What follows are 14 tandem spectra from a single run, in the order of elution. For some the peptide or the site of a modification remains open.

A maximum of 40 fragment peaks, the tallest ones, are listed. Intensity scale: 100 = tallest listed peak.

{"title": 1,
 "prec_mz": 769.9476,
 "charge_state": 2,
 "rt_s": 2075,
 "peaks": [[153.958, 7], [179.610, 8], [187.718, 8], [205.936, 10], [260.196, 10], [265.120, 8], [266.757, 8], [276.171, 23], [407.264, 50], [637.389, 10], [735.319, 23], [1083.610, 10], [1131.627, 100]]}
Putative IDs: not identified

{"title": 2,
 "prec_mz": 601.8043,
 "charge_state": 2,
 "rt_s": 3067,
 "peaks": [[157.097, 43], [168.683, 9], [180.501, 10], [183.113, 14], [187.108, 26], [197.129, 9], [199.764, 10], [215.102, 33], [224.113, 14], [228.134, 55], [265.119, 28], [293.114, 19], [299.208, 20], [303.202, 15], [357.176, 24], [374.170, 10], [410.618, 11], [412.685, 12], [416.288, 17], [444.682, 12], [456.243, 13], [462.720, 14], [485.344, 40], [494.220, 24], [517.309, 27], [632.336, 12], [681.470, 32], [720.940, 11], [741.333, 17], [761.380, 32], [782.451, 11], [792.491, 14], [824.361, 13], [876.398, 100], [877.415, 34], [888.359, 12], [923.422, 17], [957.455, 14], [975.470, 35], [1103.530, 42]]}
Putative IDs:
  VGAVDEDQRLT (very strong, 99%)
Fragment matches:
517.309  y4
632.336  y5
761.380  y6
876.398  y7
975.470  y8
1103.530  y10
157.097  b2
228.134  b3
957.455  y8-18

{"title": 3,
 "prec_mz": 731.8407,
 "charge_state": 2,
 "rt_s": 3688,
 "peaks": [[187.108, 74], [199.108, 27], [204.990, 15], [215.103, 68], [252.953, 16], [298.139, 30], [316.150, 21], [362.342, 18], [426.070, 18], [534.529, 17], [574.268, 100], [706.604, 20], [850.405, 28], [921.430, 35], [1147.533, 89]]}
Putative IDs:
  DVTPEATE(+14.02)AVC(+57.02)EK (very weak, 20%)
  DVTPEATEAVC(+57.02)E(+14.02)K (very weak, 20%)
The peaks do not settle the modification site.
Fragment matches for the leading candidate:
850.405  y7
921.430  y8
1147.533  y10
574.268  y10^2
215.103  b2
316.150  b3
298.139  b3-18
187.108  a2
199.108  int. TP

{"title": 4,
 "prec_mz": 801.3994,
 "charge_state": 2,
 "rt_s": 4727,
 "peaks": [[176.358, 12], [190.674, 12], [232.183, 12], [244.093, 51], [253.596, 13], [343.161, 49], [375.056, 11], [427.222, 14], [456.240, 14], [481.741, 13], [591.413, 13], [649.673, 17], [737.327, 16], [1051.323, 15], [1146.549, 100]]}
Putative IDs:
  (+57.02)-GEVIPSPSPYTNAGR (very weak, 30%)
  GE(+57.02)VIPSPSPYTNAGR (very weak, 5%)
The peaks do not settle the modification site.
Fragment matches for the leading candidate:
481.741  y9^2
1146.549  y11
244.093  b2
343.161  b3
456.240  b4

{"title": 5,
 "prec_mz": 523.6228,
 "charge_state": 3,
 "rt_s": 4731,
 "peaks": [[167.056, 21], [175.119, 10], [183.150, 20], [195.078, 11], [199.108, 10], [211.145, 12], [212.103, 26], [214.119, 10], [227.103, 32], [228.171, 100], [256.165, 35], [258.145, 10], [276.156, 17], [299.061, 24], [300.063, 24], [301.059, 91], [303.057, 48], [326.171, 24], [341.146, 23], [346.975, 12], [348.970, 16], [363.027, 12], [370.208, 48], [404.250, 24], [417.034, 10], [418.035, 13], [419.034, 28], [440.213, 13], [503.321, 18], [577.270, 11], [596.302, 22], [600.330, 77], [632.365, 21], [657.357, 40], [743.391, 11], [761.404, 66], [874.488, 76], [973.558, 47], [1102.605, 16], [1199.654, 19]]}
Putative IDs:
  (+57.02)-VVNPEVIEEVKEK (moderate, 70%)
Fragment matches:
276.156  y2
404.250  y3
503.321  y4
632.365  y5
761.404  y6
874.488  y7
973.558  y8
1102.605  y9
1199.654  y10
600.330  y10^2
657.357  y11^2
256.165  b2
370.208  b3
596.302  b5
258.145  y2-18
743.391  y6-18
228.171  a2
199.108  int. PE-28
212.103  int. NP
214.119  int. VN
227.103  int. PE
326.171  int. PEV
341.146  int. NPE
440.213  int. VNPE

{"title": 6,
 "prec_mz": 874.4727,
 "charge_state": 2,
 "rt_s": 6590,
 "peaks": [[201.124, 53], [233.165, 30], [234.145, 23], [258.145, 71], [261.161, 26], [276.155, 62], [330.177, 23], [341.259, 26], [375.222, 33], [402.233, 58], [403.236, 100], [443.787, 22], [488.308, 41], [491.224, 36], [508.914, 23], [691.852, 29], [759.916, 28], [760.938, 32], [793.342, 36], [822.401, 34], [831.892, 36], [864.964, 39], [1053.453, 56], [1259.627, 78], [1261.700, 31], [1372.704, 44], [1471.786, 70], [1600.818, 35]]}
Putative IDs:
  EVQEFLLREDIVEK isolated at M+1 (strong, 85%)
Fragment matches:
276.155  y2
375.222  y3
488.308  y4
1261.700  y10
759.916  y12^2
1259.627  b10
1372.704  b11
1471.786  b12
1600.818  b13
258.145  y2-18
201.124  a2
864.964  p-18^2
233.165  int. FL-28
261.161  int. FL

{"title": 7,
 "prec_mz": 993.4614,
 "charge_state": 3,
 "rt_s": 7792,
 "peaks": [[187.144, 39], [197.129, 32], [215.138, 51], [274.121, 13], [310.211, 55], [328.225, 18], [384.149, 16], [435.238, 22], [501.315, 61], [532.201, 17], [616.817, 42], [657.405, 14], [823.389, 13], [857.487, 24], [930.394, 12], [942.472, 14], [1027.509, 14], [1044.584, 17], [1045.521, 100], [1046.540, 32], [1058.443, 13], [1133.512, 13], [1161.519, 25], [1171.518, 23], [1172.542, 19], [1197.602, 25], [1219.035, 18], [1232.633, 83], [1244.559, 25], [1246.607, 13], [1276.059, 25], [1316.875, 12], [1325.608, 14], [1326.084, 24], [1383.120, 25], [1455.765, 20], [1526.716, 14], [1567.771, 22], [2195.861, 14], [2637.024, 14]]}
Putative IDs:
  ITLVDDGSM(+15.99)EEGFSTFPYDAEGVPTRK isolated at M+1 (strong, 90%)
Fragment matches:
501.315  y4
657.405  y6
857.487  y8
1232.633  y11
616.817  y11^2
1567.771  y14
1276.059  y23^2
1325.608  y24^2
215.138  b2
328.225  b3
197.129  b2-18
310.211  b3-18
187.144  a2

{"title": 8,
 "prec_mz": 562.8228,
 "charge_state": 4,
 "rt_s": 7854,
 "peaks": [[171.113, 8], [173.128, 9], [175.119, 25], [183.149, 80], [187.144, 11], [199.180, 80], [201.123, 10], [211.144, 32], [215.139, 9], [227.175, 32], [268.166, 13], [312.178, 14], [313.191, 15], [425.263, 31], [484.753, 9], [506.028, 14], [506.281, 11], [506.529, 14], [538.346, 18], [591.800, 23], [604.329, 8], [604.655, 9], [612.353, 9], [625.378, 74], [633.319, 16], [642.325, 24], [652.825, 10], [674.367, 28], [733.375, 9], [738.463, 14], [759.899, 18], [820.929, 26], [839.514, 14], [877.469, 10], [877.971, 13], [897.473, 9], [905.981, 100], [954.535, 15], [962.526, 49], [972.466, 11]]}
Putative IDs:
  ILPLGLGDRVC(+57.02)VDTISLLHR isolated at M+1 (very strong, 99%)
Fragment matches:
175.119  y1
312.178  y2
425.263  y3
538.346  y4
625.378  y5
313.191  y5^2
738.463  y6
839.514  y7
954.535  y8
820.929  y14^2
877.469  y15^2
905.981  y16^2
604.329  y16^3
962.526  y17^2
674.367  y18^3
506.028  y18^4
227.175  b2
897.473  y16-17^2
199.180  a2
171.113  int. LG
173.128  int. IS-28
183.149  int. LP-28
187.144  int. TI-28
201.123  int. IS
211.144  int. LP
215.139  int. TI
268.166  int. PLG
506.281  y18^4 M+1
506.529  y18^4 M+2
877.971  y15^2 M+1

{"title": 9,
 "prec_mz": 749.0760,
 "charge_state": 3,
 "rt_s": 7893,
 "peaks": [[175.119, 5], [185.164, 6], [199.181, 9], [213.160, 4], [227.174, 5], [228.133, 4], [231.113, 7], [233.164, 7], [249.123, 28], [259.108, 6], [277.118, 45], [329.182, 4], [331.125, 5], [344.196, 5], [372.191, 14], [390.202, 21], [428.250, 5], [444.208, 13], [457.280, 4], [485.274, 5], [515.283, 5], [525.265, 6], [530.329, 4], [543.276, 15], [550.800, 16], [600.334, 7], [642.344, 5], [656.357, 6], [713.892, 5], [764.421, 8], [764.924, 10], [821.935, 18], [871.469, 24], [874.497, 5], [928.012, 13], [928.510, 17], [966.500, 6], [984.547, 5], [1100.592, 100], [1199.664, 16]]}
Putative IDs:
  EFIIVDTGGLVPETKDELIR isolated at M+1 (very strong, 99%)
Fragment matches:
175.119  y1
530.329  y4
874.497  y7
1100.592  y9
550.800  y9^2
1199.664  y10
600.334  y10^2
713.892  y13^2
764.421  y14^2
821.935  y15^2
871.469  y16^2
928.012  y17^2
984.547  y18^2
277.118  b2
390.202  b3
259.108  b2-18
372.191  b3-18
485.274  b4-18
249.123  a2
185.164  int. IV-28
199.181  int. II-28
213.160  int. IV
227.174  int. II
228.133  int. GGL
329.182  int. TGGL
331.125  int. DTGG
764.924  y14^2 M+1
928.510  y17^2 M+1

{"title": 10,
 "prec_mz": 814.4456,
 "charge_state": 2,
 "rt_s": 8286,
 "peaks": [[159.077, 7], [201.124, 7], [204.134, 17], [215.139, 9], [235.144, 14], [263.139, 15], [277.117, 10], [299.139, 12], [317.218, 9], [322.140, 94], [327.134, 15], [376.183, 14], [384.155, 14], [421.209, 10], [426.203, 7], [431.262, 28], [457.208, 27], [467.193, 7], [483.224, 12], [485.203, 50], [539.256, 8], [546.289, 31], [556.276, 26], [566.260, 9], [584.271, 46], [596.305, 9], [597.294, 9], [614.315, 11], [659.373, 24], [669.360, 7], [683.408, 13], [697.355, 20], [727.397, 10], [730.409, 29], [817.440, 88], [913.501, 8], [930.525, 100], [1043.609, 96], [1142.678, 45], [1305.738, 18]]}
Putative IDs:
  TGYYVIISAIDNLGK isolated at M+1 (very strong, 99%)
Fragment matches:
204.134  y2
317.218  y3
431.262  y4
546.289  y5
659.373  y6
730.409  y7
817.440  y8
930.525  y9
1043.609  y10
1142.678  y11
1305.738  y12
159.077  b2
322.140  b3
485.203  b4
584.271  b5
697.355  b6
913.501  y9-17
467.193  b4-18
566.260  b5-18
457.208  a4
556.276  a5
669.360  a6
201.124  int. IS
235.144  int. YV-28
263.139  int. YV
299.139  int. YY-28
327.134  int. YY
384.155  int. GYY
426.203  int. YYV
483.224  int. GYYV

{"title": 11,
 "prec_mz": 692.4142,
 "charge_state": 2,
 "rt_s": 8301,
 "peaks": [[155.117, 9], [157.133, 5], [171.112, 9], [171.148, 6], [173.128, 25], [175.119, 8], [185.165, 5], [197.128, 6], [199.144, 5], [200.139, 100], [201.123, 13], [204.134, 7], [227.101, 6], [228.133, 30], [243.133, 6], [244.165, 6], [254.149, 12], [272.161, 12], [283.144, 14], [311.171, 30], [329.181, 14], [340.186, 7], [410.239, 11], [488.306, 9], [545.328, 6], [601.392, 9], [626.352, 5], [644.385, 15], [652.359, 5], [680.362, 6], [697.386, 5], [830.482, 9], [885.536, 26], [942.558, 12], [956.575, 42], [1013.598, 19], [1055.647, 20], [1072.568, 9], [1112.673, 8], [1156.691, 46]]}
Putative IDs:
  (+57.02)-GITVAGNILDLLK (moderate, 70%)
Fragment matches:
488.306  y4
601.392  y5
885.536  y8
956.575  y9
1055.647  y10
1156.691  y11
228.133  b2
329.181  b3
311.171  b3-18
410.239  b4-18
200.139  a2
171.112  int. VA
173.128  int. TV-28
201.123  int. TV
254.149  int. TVA-18
272.161  int. TVA

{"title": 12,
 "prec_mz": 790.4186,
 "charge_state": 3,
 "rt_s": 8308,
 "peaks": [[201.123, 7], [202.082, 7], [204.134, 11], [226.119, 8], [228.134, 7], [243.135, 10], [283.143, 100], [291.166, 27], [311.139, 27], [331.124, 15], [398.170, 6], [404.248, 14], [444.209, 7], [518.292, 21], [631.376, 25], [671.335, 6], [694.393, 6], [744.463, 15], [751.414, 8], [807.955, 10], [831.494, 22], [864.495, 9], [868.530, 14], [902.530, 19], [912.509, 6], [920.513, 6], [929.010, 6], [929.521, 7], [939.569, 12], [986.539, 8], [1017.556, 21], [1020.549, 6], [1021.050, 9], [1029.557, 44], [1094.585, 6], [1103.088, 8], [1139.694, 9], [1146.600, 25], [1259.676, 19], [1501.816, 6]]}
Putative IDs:
  YFSNEILNKLEDASLLNLSGK isolated at M+1 (very strong, 99%)
Fragment matches:
204.134  y2
291.166  y3
404.248  y4
518.292  y5
631.376  y6
744.463  y7
831.494  y8
902.530  y9
1017.556  y10
1146.600  y11
1259.676  y12
694.393  y13^2
1501.816  y14
751.414  y14^2
807.955  y15^2
864.495  y16^2
929.010  y17^2
1029.557  y19^2
1103.088  y20^2
311.139  b2
398.170  b3
920.513  y17-17^2
1020.549  y19-18^2
1021.050  y19-17^2
1094.585  y20-17^2
283.143  a2
201.123  int. SL
202.082  int. SN
228.134  int. LN
243.135  int. EI
331.124  int. SNE
444.209  int. SNEI

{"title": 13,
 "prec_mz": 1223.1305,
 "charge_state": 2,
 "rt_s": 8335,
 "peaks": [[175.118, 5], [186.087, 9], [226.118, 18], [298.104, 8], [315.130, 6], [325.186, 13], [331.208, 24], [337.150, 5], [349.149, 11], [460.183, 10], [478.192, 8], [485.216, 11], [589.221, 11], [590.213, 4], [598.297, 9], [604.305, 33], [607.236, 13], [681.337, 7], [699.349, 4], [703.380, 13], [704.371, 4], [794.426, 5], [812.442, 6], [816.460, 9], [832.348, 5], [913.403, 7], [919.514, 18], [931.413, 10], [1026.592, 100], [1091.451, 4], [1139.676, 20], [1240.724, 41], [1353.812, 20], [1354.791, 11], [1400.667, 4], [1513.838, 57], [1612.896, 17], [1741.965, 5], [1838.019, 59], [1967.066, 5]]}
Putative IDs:
  EYGQEPQVC(+57.02)ITLPLLVGTDGVR isolated at M+1 (very strong, 99%)
Fragment matches:
175.118  y1
331.208  y3
604.305  y6
703.380  y7
816.460  y8
1026.592  y10
1139.676  y11
1240.724  y12
1353.812  y13
1513.838  y14
1612.896  y15
1838.019  y17
919.514  y17^2
1967.066  y18
478.192  b4
607.236  b5
832.348  b7
931.413  b8
1091.451  b9
460.183  b4-18
589.221  b5-18
590.213  b5-17
913.403  b8-18
186.087  int. GQ
226.118  int. PQ
315.130  int. GQE
325.186  int. PQV
349.149  int. YGQ
485.216  int. PQVC(+57.02)
598.297  int. PQVC(+57.02)I
699.349  int. PQVC(+57.02)IT

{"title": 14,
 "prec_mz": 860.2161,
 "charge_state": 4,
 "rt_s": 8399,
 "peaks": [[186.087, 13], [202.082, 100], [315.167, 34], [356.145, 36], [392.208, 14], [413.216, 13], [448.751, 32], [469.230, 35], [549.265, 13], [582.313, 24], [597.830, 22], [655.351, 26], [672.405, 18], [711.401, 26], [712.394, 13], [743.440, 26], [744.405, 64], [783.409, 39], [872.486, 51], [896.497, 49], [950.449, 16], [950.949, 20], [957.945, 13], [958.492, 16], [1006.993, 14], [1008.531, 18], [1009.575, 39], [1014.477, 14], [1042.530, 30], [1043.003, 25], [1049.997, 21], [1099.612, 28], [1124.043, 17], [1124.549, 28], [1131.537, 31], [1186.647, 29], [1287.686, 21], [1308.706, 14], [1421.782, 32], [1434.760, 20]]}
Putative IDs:
  AREQVAQLINANIPEEIIFTSGGIEANNLAIK isolated at M+1 (strong, 90%)
Fragment matches:
672.405  y6
743.440  y7
872.486  y8
1099.612  y11
1186.647  y12
1287.686  y13
1434.760  y14
1008.531  y19^2
655.351  b6
783.409  b7
392.208  b7^2
896.497  b8
448.751  b8^2
1009.575  b9
597.830  b11^2
1308.706  b12
1421.782  b13
711.401  b13^2
186.087  int. NA
202.082  int. SGG
315.167  int. SGGI
356.145  int. PEE
413.216  int. INAN
469.230  int. IPEE
582.313  int. PEEII

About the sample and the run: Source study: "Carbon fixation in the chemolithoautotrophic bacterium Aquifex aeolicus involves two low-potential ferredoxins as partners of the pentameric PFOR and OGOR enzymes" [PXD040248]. In terms of species, the sample is from Aquifex aeolicus. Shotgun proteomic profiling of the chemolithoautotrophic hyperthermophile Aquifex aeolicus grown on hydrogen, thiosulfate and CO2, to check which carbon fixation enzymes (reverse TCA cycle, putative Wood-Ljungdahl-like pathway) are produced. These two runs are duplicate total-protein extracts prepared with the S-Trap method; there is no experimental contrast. Recorded for this sample: strain: VF5; material: cells; medium: SME mineral medium with H2/CO2 and thiosulfate; time: late exponential phase; extract: soluble fraction. Proteins were digested with trypsin. The mass spectrometer used was Q Exactive, with HCD as the fragmentation method.